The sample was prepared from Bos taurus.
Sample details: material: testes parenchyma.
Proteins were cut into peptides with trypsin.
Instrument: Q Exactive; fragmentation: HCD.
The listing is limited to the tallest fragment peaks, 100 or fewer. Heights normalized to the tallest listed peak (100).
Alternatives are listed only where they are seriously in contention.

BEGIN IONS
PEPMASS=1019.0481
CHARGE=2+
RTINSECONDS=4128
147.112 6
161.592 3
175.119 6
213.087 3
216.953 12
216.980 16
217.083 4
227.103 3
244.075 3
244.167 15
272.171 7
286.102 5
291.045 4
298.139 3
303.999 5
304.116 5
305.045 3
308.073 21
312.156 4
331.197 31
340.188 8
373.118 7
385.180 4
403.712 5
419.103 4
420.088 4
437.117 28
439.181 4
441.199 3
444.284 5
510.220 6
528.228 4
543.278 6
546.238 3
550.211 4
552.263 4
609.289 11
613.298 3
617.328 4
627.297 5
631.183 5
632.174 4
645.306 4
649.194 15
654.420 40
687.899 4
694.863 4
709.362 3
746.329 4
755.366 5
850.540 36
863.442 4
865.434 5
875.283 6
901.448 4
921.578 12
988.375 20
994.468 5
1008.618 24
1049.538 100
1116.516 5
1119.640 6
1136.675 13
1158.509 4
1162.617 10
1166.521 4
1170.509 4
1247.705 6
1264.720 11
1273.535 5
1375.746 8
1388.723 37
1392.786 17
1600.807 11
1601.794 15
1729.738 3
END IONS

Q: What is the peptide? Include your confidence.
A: ELSESVQQQSAPVPLISPK
Confidence: 99%
Competing matches: -

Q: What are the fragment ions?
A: 654.42 (y6), 850.54 (y8), 331.20 (y3), 1008.62 (y10), 1392.79 (y13), 244.17 (y2), 1136.68 (y11), 921.58 (y9), 1264.72 (y12), 1375.75 (y13-NH3), 147.11 (y1), 1119.64 (y11-NH3), 1247.71 (y12-NH3), 755.37 (b7-H2O), 1116.52 (b10), 627.30 (b6-H2O), 444.28 (y4), 286.10 (internal SES-H2O), 304.12 (internal SES), 312.16 (b3-H2O), 1170.51 (b11-NH3), 528.23 (b5-H2O), 687.90 (y13-H2O++), 645.31 (b6), 546.24 (b5), 441.20 (b4-H2O)

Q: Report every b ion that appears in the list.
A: b5, b6 and b10.